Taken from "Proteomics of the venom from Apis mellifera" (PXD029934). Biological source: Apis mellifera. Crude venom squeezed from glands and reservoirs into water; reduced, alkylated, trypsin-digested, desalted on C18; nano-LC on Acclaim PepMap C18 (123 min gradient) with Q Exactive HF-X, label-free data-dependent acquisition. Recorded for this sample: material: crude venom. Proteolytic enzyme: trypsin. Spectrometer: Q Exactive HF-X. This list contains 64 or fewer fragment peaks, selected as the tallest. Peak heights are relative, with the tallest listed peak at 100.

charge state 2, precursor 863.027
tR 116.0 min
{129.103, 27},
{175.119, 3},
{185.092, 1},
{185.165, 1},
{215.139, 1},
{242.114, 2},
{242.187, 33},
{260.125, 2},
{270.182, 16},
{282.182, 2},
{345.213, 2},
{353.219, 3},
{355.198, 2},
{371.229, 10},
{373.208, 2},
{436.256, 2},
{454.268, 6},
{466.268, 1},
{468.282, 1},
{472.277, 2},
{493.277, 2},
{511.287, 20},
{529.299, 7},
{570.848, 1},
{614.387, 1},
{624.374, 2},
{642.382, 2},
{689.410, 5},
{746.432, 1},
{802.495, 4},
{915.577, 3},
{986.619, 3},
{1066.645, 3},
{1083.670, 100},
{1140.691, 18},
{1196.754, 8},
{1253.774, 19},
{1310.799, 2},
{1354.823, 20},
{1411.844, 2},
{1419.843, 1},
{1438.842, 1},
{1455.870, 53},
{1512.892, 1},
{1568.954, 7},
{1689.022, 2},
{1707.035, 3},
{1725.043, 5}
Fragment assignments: 175.119 (y(1) +R); 689.410 (y(5)); 802.495 (y(6) +I); 915.577 (y(7) +L); 986.619 (y(8) +A); 1083.670 (y(9) +P); 1196.754 (y(10) +L); 1253.774 (y(11) +G); 1354.823 (y(12) +T); 1455.870 (y(13) +T); 1568.954 (y(14) +L); 270.182 (b(2) +(cam)-VL); 371.229 (b(3) +T); 472.277 (b(4) +T); 529.299 (b(5) +G); 642.382 (b(6) +L); 1066.645 (y(9)-NH3); 1438.842 (y(13)-NH3); 353.219 (b(3)-H2O); 454.268 (b(4)-H2O); 511.287 (b(5)-H2O); 624.374 (b(6)-H2O); 129.103 (a(1)); 242.187 (a(2)); 614.387 (a(6)); 1725.043 (p); 215.139 (internal LT); 242.114 (internal TTG-H2O); 260.125 (internal TTG); 282.182 (internal LPA); 373.208 (internal LTTG)
Possible peptides:
  (cam)-VLTTGLPALISWIKR - 0.70
Observed mass: 1724.039 Da